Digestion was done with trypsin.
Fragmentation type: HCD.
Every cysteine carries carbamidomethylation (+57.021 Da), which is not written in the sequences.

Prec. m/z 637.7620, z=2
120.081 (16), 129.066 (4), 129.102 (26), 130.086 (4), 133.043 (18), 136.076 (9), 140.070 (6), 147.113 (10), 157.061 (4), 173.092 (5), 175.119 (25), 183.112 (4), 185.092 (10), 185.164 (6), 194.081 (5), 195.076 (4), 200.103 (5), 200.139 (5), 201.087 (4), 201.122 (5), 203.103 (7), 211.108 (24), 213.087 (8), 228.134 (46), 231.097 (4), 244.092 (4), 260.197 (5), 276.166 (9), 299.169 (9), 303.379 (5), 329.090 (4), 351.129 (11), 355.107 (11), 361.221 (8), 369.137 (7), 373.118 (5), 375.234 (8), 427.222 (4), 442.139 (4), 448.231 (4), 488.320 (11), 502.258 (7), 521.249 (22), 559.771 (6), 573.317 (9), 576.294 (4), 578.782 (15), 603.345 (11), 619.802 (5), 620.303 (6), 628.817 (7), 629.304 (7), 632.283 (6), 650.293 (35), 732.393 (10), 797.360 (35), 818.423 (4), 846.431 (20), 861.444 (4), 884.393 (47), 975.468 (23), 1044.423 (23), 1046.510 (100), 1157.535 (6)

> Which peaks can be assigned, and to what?
175.119 -> y(1)+ | 361.221 -> y(3)+ | 521.249 -> y(4)+ | 650.293 -> y(5)+ | 797.360 -> y(6)+ | 884.393 -> y(7)+ | 1044.423 -> y(8)+ | 231.097 -> b(2)+ | 632.283 -> y(5)-H2O+ | 213.087 -> b(2)-H2O+ | 373.118 -> b(3)-H2O+ | 203.103 -> a(2)+ | 120.081 -> immonium F | 133.043 -> immonium C(cam)

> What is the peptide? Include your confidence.
ETCSFECSVR - 0.99

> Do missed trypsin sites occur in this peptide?
There are none.